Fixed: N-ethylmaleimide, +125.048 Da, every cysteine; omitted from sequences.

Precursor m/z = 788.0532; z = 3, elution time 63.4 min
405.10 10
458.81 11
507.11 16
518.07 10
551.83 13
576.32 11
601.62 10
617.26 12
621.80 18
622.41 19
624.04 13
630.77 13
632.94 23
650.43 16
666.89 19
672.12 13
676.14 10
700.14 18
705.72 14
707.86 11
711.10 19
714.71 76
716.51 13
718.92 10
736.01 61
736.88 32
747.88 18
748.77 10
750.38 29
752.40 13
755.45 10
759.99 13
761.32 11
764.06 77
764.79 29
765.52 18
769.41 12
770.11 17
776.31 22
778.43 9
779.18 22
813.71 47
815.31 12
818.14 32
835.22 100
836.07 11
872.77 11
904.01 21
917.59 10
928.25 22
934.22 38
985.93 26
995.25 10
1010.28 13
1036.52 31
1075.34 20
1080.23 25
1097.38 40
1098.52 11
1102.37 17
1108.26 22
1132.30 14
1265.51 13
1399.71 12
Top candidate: IYLKPEESAAYYVVNDDTSGK [confident, 99%]
PTMs: none
Calculated monoisotopic mass: 2361.1376 Da
Precursor mass error: +0.1 ppm
Matched intensity: 53%
Cleavages seen: 11 of 20
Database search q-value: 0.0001
Annotation: 507.11: y(5) | 736.01: y(7) | 835.22: y(8) | 934.22: y(9) | 1097.38: y(10) | 630.77: y(11)²⁺ | 750.38: y(20)³⁺ | 518.07: b(4) | 1102.37: b(10) | 551.83: b(10)²⁺ | 1265.51: b(11) | 714.71: b(12)²⁺ | 764.06: b(13)²⁺ | 813.71: b(14)²⁺ | 928.25: b(16)²⁺ | 985.93: b(17)²⁺ | 1036.52: b(18)²⁺ | 1108.26: b(20)²⁺ | 755.45: b(13)-H2O²⁺ | 736.88: y(7) iso1 | 836.07: y(8) iso1 | 1098.52: y(10) iso1

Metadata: The peptides result from digestion with trypsin. Instrument: Orbitrap Fusion Lumos; fragmentation: CID. Fragment tolerance: 0.5 m/z.